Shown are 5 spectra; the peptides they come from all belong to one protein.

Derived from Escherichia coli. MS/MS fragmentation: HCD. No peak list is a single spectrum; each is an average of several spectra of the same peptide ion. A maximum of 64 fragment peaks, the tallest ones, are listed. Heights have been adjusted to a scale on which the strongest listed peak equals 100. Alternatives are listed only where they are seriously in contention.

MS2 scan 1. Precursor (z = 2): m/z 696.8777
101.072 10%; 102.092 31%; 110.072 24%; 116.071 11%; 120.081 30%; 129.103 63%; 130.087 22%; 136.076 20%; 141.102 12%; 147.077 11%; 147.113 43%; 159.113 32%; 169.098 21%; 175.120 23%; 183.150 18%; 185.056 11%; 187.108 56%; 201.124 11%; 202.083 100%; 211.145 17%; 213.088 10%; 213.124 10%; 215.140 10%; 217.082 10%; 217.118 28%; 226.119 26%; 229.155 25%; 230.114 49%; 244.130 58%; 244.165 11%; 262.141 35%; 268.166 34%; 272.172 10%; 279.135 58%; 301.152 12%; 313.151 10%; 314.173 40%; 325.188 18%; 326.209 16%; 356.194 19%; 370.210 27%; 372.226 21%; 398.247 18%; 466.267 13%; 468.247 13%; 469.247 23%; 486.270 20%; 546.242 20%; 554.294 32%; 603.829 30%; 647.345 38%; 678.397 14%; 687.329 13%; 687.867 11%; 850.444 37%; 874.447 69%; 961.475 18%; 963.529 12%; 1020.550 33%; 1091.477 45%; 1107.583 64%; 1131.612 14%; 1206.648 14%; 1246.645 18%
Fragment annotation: y1 147.113; y2 262.141; y5 678.397; y7 850.444; y8 963.529; y9 1020.550; y10 1107.583; y10(2+) 554.294; y11 1206.648; y11(2+) 603.829; y12(2+) 647.345; b2 187.108; b11 1131.612; b12 1246.645; y1-H2O 129.103; y1-NH3 130.087; y2-H2O 244.130; b2-H2O 169.098; b3-H2O 268.166; a2 159.113; prec-H2O(2+) 687.867; imm F 120.081
Assignment: VSVSGLGDRFIDK (99%)

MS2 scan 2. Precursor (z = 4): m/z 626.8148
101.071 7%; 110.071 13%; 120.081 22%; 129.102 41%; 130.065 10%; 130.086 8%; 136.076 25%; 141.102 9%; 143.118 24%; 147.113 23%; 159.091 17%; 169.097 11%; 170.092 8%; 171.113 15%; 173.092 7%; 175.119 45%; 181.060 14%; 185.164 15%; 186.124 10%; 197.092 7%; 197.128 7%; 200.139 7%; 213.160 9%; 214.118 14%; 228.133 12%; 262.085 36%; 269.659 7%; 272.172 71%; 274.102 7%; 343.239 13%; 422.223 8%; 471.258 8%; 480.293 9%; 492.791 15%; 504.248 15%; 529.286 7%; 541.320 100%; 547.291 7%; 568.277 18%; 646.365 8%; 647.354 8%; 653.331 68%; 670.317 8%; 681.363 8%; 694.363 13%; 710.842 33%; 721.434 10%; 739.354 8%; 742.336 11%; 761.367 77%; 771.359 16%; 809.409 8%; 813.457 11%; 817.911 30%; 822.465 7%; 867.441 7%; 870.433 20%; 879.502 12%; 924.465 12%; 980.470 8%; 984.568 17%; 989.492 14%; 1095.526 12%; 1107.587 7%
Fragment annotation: y1 175.119; y4 547.291; y8(2+) 504.248; y9(2+) 568.277; y11(2+) 653.331; y12(2+) 710.842; y13(2+) 761.367; y14(2+) 817.911; y15(2+) 867.441; y16(2+) 924.465; b2 214.118; b7 771.359; b8 870.433; y4-H2O 529.286; y6-NH3 742.336; y17-NH3(2+) 980.470; b2-NH3 197.092; a2 186.124; internal TDG 274.102; internal KENV 471.258; imm Q 101.071; imm F 120.081
Assignment: VNDAKENVLTDGIQTFPDRTDR (99%)

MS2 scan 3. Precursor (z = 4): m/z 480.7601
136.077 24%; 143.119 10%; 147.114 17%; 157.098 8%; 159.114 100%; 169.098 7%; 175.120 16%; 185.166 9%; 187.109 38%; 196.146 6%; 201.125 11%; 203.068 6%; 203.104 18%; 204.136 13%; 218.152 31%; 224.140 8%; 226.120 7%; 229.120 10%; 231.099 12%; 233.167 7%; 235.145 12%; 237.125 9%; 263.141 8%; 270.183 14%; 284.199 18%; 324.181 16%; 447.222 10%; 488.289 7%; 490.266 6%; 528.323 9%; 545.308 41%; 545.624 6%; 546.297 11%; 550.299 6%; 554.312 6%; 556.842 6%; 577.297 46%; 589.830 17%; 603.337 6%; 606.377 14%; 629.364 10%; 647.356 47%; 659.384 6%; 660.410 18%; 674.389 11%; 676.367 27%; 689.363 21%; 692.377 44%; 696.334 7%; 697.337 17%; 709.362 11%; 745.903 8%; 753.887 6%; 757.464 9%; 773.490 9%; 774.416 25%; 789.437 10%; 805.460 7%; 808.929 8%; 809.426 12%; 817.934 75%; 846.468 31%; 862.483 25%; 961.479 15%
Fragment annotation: y1 147.114; y2 218.152; y4 447.222; y5 546.297; y6 674.389; y10(2+) 603.337; y12(2+) 689.363; y13(2+) 745.903; y14(2+) 774.416; y15(2+) 817.934; y15(3+) 545.624; b2 187.109; y2-NH3 201.125; y15-H2O(2+) 808.929; y15-NH3(2+) 809.426; b2-H2O 169.098; a2 159.114
Assignment: VSVSGLGDRFIDKVNDAK (99%)

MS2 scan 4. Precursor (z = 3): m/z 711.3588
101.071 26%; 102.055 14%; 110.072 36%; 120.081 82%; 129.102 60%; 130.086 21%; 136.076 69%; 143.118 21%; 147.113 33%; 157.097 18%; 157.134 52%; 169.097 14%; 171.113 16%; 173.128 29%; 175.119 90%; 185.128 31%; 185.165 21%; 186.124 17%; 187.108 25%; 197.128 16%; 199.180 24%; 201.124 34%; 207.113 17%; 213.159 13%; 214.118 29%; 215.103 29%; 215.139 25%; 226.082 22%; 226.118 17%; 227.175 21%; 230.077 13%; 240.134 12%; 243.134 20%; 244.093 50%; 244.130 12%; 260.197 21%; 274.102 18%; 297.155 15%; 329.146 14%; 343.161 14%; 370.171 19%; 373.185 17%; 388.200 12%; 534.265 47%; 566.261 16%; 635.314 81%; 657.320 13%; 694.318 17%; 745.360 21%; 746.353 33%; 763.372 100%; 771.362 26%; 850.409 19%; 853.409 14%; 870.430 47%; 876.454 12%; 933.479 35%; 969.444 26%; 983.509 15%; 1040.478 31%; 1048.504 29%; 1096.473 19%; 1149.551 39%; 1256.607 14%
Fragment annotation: y1 175.119; y4 534.265; y5 635.314; y6 763.372; y7 876.454; y8 933.479; y9 1048.504; y10 1149.551; b2 214.118; b3 329.146; b6 657.320; b7 771.362; b8 870.430; b9 983.509; b12 1256.607; y3-NH3 370.171; y6-H2O 745.360; y6-H2O(2+) 373.185; b8-NH3 853.409; a2 186.124; internal GI-CO 143.118; internal GI 171.113; internal VL-CO 185.165; internal LT-H2O 197.128; internal VL 213.159; internal LT 215.139; internal EN-H2O 226.082; internal ND 230.077; internal EN 244.093; internal TDG 274.102; internal ENV 343.161; imm Q 101.071; imm E 102.055; imm F 120.081
Assignment: VNDAKENVLTDGIQTFPDR (99%)

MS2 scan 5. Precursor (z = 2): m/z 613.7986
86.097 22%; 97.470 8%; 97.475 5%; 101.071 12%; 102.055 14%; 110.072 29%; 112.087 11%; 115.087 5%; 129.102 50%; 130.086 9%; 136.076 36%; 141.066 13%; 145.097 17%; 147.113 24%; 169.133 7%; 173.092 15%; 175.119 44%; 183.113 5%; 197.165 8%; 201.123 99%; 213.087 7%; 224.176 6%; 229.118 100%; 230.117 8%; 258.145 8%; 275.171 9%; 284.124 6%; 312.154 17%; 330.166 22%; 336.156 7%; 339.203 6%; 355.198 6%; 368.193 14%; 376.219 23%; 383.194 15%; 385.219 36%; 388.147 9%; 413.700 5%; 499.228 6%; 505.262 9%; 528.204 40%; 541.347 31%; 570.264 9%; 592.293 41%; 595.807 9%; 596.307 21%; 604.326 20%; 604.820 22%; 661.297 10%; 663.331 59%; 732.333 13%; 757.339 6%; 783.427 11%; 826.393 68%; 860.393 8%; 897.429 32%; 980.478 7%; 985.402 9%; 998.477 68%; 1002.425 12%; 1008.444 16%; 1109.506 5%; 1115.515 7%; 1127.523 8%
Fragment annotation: y1 147.113; y2 275.171; y3 376.219; y4 505.262; y5 592.293; y6 663.331; y7 826.393; y7(2+) 413.700; y8 897.429; y9 998.477; y10 1127.523; b2 229.118; b3 330.166; y1-H2O 129.102; y1-NH3 130.086; y2-NH3 258.145; y10-H2O 1109.506; b3-H2O 312.154; b4-H2O 383.194; a2 201.123; internal TA-CO 145.097; internal TA 173.092; internal TQ 230.117; internal TAY 336.156; imm Q 101.071; imm E 102.055; imm Y 136.076
Assignment: VETAYASETQK (99%)

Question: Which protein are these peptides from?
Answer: Putative glucose-6-phosphate 1-epimerase (yeaD, P39173).

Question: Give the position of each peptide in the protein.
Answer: VSVSGLGDRFIDK (175-187), VSVSGLGDRFIDKVNDAK (175-192), VNDAKENVLTDGIQTFPDR (188-206), VNDAKENVLTDGIQTFPDRTDR (188-209), VETAYASETQK (266-276).

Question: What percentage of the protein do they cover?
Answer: 16%, that is 46 of 294 residues.